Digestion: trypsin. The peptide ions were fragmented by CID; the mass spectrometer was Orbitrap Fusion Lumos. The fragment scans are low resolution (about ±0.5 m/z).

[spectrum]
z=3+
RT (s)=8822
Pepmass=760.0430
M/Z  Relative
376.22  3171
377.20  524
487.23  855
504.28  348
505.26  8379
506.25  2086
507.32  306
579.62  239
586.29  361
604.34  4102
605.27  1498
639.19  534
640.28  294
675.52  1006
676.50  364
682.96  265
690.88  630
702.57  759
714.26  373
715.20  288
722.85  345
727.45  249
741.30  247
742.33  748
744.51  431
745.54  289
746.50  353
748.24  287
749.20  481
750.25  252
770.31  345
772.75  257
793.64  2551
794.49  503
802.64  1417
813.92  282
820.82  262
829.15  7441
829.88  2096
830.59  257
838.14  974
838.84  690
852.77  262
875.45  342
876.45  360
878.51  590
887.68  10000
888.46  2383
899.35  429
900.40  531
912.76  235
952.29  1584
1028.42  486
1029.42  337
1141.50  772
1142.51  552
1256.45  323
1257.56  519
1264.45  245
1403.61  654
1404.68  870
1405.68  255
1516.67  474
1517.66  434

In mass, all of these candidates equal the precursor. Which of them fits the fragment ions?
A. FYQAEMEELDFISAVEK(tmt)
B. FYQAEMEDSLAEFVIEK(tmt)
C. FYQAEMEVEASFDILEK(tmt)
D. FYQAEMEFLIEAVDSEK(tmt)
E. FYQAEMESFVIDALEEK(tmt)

Pick A, FYQAEMEELDFISAVEK(tmt).

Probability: 99%
Identified fragments:
* 887.68 = b15^2
* 505.26 = y2
* 829.15 = b14-H2O^2
* 604.34 = y3
* 376.22 = y1
* 793.64 = b13-H2O^2
* 506.25 = y2 isotope
* 952.29 = b16^2
* 605.27 = y3 isotope
* 802.64 = b13^2
* 675.52 = y4
* 838.14 = b14^2
* 487.23 = y2-H2O
* 1141.50 = b9
* 1403.61 = b11
* 1142.51 = b9 isotope
* 639.19 = b5
* 377.20 = y1 isotope
* 1028.42 = b8
* 1516.67 = b12
* 1517.66 = b12 isotope
* 899.35 = b7
* 676.50 = y4 isotope
* 586.29 = y3-H2O
* 770.31 = b6
* 875.45 = y6
* 1029.42 = b8 isotope
* 1256.45 = b10
* 640.28 = b5 isotope